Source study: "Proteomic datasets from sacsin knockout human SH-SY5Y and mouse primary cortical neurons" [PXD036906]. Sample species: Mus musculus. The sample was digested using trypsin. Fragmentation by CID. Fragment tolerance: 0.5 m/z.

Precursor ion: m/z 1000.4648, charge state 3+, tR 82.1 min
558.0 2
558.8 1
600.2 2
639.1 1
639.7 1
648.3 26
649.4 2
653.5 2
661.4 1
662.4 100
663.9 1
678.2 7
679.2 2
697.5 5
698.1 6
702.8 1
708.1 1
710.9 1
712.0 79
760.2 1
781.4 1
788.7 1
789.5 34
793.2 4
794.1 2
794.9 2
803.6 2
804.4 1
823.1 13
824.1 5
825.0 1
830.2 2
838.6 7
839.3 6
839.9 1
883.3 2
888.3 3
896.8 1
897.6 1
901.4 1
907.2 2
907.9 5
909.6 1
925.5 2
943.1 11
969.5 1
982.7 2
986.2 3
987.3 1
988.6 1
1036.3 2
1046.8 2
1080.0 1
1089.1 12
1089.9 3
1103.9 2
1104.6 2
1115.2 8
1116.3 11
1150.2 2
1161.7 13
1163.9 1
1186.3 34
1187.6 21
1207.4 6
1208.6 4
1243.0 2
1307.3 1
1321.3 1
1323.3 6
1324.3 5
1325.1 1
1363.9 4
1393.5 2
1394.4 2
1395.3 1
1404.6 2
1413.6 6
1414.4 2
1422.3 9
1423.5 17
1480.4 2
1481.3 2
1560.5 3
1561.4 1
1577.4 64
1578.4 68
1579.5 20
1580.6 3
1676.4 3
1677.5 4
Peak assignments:
662.4 b8^2
678.2 y5
679.2 y5+i
712.0 b9^2
789.5 y13^2
793.2 y6
794.1 y6+i
803.6 b11^2
823.1 b4
824.1 b4+i
838.6 y14^2
907.2 y15^2
943.1 y16^2
986.2 b5
987.3 b5+i
1089.1 y18^2
1115.2 b6
1150.2 y9
1161.7 b17^2
1186.3 b7
1207.4 y10
1323.3 b8
1324.3 b8+i
1363.9 b20^2
1393.5 y11
1394.4 a9
1422.3 b9
1480.4 y12
1481.3 y12+i
1560.5 y13-NH3
1561.4 y13-NH3+i
1577.4 y13
Match: (tmt)-EYWDYEAHVPSWGNQDDYQLVR
Estimated confidence: firm
Mods: a TMT 6/10/11-plex tag on the N-terminus | Elemental formula: C134[13C]4H188N33[15N]O42 | Error: +0.0 ppm | Backbone bonds with an ion: 13 of 21 | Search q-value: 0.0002 | Neutral mass: 2998.373 Da